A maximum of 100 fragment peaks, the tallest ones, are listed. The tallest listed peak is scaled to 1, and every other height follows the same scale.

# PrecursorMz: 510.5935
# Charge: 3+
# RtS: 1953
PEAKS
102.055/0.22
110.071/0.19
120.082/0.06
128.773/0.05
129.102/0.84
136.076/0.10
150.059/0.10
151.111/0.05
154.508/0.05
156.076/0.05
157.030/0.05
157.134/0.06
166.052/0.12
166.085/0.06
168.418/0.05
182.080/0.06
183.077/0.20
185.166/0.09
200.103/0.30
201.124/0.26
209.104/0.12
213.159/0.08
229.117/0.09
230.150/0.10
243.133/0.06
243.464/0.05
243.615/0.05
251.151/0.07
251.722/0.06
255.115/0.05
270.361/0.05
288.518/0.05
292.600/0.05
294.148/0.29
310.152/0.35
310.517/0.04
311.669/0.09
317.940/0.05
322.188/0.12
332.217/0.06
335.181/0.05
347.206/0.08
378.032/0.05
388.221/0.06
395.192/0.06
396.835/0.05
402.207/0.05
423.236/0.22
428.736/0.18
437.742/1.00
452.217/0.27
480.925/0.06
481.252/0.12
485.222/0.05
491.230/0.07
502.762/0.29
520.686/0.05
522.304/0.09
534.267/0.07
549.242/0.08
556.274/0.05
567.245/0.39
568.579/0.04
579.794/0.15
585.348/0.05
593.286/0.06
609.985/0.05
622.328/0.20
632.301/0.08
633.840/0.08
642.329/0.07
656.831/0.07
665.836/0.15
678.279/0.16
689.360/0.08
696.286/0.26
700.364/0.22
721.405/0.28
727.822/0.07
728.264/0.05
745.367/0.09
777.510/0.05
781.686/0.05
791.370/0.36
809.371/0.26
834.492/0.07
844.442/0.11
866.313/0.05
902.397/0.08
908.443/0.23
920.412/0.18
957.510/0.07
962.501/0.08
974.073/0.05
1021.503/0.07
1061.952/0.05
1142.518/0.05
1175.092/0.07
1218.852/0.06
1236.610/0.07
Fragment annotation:
mz,ion
166.052,y1
294.148,y2
395.192,y3
452.217,y4
567.245,y5
696.286,y6
809.371,y7
908.443,y8
579.794,y10^2+
665.836,y12^2+
200.103,b2
622.328,b6
311.669,b6^2+
721.405,b7
834.492,b8
1236.610,b12
230.150,y2-64
388.221,y4-64
549.242,y5-18
678.279,y6-18
745.367,y7-64
791.370,y7-18
844.442,y8-64
633.840,y12-64^2+
656.831,y12-18^2+
183.077,b2-17
491.230,b5-18
310.152,TAH internal
322.188,AHI internal
423.236,TAHI internal
102.055,E immonium
110.071,H immonium
Best hit: AQTAHIVLEDGTKM(+15.99)
Est. probability: 99%
Formula: C64H108N18O23S; Theoretical neutral mass: 1528.7555 Da; Precursor error: +2.0 ppm; Bonds covered: 10 of 13; Species: Homo sapiens; Observed mass: 1528.759 Da

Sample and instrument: The origin of the sample is Homo sapiens. How were the ions fragmented? By HCD.